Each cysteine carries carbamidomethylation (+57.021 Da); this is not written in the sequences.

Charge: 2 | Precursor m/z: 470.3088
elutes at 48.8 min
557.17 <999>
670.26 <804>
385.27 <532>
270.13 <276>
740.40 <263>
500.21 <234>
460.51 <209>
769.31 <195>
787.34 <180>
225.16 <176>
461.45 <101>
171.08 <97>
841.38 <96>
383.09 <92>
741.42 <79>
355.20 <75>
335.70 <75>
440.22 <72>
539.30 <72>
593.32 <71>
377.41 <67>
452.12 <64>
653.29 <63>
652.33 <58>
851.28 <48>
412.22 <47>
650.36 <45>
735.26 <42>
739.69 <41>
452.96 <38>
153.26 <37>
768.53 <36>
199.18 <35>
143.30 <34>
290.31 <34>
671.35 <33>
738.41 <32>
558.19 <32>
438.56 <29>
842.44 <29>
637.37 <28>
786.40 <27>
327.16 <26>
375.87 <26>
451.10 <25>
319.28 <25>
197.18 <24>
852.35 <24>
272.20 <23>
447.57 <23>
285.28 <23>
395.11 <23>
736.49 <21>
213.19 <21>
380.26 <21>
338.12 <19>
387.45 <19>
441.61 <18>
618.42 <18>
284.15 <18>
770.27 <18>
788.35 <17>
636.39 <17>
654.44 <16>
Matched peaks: 500.21 = y4 | 557.17 = y5 | 670.26 = y6 | 385.27 = y7++ | 171.08 = b2 | 270.13 = b3 | 383.09 = b4 | 440.22 = b5 | 650.36 = b7 | 787.34 = b8 | 652.33 = y6-H2O | 653.29 = y6-NH3 | 769.31 = y7 or b8-H2O | 558.19 = y5 isotope | 654.44 = y6-NH3 isotope | 671.35 = y6 isotope | 788.35 = b8 isotope
Proposed peptide: GLVLGPIHK[Label:13C(6)]
Certainty: secure
Precursor mass error: +2.3 ppm
Share of listed intensity explained: 62%
Bond coverage: 6 of 8
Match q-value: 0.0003
Species: Mus musculus
Residues whose order the peaks leave open: G1-L2, P6-I7

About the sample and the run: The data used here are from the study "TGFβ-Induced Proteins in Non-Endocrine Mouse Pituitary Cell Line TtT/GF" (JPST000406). The sample material stems from Mus musculus. Sample details: strain: TtT/GF; material: cultured cells; silac mix: vehicle (light) and SB431542 TGFβ receptor I inhibitor (heavy); fraction: fraction 23. Digest: trypsin. Run on LTQ Orbitrap. The fragment scans are low resolution (about ±0.5 m/z).